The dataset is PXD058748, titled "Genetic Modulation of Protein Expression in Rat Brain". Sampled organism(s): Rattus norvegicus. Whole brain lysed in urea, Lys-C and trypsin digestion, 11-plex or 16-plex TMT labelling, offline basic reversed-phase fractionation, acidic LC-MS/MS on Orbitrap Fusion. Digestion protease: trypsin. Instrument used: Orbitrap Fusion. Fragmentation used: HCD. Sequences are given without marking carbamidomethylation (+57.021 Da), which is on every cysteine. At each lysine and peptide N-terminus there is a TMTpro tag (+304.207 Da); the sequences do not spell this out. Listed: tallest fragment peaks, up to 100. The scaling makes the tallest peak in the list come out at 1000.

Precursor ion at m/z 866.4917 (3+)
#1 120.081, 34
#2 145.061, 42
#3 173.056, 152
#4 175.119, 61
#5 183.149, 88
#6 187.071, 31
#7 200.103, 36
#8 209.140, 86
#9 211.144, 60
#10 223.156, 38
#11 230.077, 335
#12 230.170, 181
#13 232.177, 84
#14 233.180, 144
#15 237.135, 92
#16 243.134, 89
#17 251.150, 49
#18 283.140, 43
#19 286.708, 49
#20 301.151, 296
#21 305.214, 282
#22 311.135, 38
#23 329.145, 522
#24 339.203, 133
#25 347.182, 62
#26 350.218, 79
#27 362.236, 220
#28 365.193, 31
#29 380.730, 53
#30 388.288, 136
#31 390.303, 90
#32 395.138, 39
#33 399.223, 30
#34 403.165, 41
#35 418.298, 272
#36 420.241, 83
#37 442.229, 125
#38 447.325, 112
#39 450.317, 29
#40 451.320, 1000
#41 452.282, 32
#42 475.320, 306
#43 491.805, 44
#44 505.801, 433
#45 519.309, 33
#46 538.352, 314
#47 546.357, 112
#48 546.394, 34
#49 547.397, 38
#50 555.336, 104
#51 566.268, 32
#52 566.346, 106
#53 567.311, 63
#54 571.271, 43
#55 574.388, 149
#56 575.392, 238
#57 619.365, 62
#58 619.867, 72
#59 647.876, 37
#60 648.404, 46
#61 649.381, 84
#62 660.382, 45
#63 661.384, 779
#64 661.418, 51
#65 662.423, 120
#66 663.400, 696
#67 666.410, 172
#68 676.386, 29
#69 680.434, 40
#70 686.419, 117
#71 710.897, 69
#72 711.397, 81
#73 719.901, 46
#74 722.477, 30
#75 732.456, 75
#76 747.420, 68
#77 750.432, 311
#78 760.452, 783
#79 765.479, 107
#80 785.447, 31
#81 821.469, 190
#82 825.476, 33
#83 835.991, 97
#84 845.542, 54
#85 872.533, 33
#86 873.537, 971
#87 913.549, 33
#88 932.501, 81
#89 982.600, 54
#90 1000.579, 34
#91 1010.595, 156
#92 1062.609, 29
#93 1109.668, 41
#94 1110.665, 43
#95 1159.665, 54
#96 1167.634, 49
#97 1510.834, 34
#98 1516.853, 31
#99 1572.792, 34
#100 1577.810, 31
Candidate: LQDVIHVQGGSPLQASPDK, secure
Mods: only the fixed ones
Cleavages seen: 17 of 18
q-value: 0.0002
Precursor neutral mass: 2596.453 Da
Order not fixed by the main ion series: L13-Q14
Interpreted peaks: internal-GS at 145.06, internal-PL-CO at 183.15, internal-QA at 200.10, internal-HV-CO at 209.14, internal-PL at 211.14, internal-IH-CO at 223.16, internal-HV at 237.14, internal-IH at 251.15, intact tag at 305.21, internal-PLQ at 339.20, internal-VIH at 350.22, internal-HVQ at 365.19, a1 at 390.30, b1 at 418.30, y1 at 451.32, b6++ at 505.80, b2 at 546.36, b7++ at 555.34, y2 at 566.35, b8++ at 619.37, b8++ isotope at 619.87, b9++ at 647.88, b3 at 661.38, y3 at 663.40, b10++ at 676.39, b11-H2O++ at 710.90, b11-H2O++ isotope at 711.40, b11++ at 719.90, a4 at 732.46, y4 at 750.43, b4 at 760.45, y5 at 821.47, a5 at 845.54, b5 at 873.54, y6-NH3 at 932.50, a6 at 982.60, b6 at 1010.60, y7 at 1062.61, b7 at 1109.67, b7 isotope at 1110.67, y8 at 1159.67